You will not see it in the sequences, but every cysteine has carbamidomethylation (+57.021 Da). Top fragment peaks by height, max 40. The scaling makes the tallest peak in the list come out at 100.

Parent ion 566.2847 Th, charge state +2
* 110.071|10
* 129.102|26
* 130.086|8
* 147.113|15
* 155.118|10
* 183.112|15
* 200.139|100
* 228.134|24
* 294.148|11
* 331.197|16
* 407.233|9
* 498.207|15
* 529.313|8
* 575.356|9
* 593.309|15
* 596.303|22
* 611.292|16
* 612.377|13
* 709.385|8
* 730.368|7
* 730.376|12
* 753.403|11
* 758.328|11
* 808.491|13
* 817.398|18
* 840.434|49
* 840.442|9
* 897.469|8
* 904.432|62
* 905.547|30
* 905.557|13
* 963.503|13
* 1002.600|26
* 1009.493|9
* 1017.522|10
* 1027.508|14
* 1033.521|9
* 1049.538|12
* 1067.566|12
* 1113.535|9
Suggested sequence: NLSSHWLM(ox)K
ID confidence: very high
Molecular formula: C50H78N14O14S; Matched intensity: 57%; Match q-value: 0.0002; Neutral mass: 1130.555 Da
Fragment ions: 200.139 (a2), 904.432 (y7), 840.434 (y7-CH4SO), 129.102 (y1-H2O), 228.134 (b2), 817.398 (y6), 498.207 (int. SSHW), 593.309 (y4), 147.113 (y1), 753.403 (y6-CH4SO), 294.148 (y2), 110.071 (imm(H)), 1017.522 (y8), 407.233 (y3), 529.313 (y4-CH4SO), 130.086 (y1-NH3), 730.368 (y5)

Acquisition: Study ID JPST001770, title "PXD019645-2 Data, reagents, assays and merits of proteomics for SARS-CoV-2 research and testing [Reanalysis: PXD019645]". Proteins were digested with trypsin. Instrument: Orbitrap Fusion Lumos.